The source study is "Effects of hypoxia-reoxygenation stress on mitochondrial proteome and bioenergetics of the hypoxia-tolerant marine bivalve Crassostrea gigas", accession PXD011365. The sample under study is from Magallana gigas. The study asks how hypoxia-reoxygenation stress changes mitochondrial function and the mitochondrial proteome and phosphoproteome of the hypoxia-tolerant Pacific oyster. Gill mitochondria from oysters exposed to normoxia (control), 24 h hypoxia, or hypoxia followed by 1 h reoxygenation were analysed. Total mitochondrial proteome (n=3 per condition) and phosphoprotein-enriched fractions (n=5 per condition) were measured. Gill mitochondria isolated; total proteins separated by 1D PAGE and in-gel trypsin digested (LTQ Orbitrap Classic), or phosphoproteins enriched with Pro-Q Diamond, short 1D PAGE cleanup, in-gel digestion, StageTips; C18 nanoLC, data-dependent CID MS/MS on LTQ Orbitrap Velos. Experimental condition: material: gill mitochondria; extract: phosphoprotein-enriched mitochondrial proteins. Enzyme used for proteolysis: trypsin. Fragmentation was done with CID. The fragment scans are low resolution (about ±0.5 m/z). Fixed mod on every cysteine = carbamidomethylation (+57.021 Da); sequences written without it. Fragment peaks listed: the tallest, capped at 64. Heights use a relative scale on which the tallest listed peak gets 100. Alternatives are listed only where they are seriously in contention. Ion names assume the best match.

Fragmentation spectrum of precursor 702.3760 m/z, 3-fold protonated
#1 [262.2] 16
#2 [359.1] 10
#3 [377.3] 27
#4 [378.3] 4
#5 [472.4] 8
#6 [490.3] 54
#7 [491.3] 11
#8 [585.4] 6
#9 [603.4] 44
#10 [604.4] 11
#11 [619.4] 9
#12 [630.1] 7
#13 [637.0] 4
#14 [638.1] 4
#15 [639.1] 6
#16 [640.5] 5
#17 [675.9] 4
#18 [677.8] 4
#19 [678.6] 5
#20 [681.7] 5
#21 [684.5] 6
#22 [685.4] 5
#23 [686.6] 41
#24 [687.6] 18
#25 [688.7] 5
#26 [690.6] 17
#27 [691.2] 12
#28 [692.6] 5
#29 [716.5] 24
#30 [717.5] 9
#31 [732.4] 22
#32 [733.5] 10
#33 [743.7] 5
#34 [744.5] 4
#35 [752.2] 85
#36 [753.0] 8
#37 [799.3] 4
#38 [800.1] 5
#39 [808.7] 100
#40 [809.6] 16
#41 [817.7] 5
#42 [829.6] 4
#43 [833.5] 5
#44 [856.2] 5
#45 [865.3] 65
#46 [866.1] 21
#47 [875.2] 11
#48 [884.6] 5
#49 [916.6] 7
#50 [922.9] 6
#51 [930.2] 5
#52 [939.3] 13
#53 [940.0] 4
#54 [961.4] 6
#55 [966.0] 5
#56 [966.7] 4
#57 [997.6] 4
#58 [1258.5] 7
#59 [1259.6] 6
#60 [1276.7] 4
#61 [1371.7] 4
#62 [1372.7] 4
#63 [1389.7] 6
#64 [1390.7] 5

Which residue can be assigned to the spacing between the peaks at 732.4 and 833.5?
Difference 101.1, in line with threonine (T) (residue mass 101.0).

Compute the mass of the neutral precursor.
With 1.00728 as the proton mass, (m/z − 1.00728) × 3 = 2104.106 Da.

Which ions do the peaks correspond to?
262.2 is y2 +SR | 377.3 is y3 +D | 490.3 is y4 +L | 603.4 is y5 +L | 716.5 is y6 +I | 829.6 is y7 +L | 916.6 is y8 +S | 637.0 is y11²⁺ +QDL | 817.7 is y14²⁺ +FLT | 875.2 is y15²⁺ +D | 939.3 is y16²⁺ +Q | 619.4 is b5 | 732.4 is b6 +L | 833.5 is b7 +T | 961.4 is b8 +Q | 1276.7 is b11 +DLS | 639.1 is b11²⁺ | 1389.7 is b12 +L | 752.2 is b13²⁺ +I | 808.7 is b14²⁺ +L | 865.3 is b15²⁺ +L | 585.4 is y5-H2O | 686.6 is b12-H2O²⁺ | 359.1 is y3-H2O or y6²⁺ | 378.3 is y3 13C | 491.3 is y4 13C | 604.4 is y5 13C | 717.5 is y6 13C | 733.5 is b6 13C | 1390.7 is b12 13C

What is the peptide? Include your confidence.
- DLQDFLTQDLSLILLDSR [99%]